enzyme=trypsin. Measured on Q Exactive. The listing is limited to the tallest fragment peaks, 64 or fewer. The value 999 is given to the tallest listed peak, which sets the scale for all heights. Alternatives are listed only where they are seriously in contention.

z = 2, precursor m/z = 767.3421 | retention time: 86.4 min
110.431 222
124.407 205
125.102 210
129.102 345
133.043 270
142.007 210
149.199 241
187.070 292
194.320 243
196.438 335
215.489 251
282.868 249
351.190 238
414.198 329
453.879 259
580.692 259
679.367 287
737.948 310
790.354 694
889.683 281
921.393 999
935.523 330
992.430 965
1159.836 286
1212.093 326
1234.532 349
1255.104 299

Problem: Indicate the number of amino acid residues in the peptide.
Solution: 13 residues in total.

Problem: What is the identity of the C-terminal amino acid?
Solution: The residue is arginine (R).

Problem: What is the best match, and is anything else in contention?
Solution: DALNQAMDEELER, 0.90

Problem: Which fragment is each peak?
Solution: b2 187.070, b4 414.198, y6 790.354, y7 921.393, y8 992.430, y10 1234.532

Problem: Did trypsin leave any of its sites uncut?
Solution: None were missed.

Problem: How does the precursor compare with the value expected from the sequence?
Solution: The error is -5.2 ppm relative to the theoretical m/z of 767.3461.

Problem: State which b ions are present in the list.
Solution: b2 and b4.